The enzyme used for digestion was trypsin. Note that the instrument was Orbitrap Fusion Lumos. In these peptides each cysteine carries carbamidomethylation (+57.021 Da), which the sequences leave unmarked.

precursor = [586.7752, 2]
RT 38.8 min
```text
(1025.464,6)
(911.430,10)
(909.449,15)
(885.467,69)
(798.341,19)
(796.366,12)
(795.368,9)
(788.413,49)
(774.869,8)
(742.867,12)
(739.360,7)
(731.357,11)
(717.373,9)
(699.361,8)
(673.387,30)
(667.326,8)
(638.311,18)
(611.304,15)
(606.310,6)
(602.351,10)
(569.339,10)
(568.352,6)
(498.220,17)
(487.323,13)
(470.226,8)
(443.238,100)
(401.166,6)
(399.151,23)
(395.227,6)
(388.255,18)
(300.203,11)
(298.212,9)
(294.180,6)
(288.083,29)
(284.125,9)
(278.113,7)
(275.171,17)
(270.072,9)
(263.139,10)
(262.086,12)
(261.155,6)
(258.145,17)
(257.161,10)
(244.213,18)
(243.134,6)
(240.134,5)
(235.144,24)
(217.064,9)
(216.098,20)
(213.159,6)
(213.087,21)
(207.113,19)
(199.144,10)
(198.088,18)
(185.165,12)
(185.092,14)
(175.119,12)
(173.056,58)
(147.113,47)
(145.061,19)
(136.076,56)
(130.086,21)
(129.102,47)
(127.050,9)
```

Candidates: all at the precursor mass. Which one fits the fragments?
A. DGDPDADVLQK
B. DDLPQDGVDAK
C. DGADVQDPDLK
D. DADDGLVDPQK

Candidate A.

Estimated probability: 99%
Assigned peaks: 129.102 = y1-H2O, 130.086 = y1-NH3, 145.061 = a2, 147.113 = y1, 173.056 = b2, 185.092 = internal-DP-CO, 185.165 = internal-VL-CO, 213.087 = internal-DP, 213.159 = internal-VL, 257.161 = y2-H2O, 258.145 = y2-NH3, 270.072 = b3-H2O, 275.171 = y2, 284.125 = internal-PDA, 288.083 = b3, 388.255 = y3, 399.151 = internal-DPDA, 401.166 = internal-DADV, 443.238 = y8²⁺, 487.323 = y4, 498.220 = internal-PDADV, 602.351 = y5, 611.304 = internal-PDADVL, 673.387 = y6, 788.413 = y7, 885.467 = y8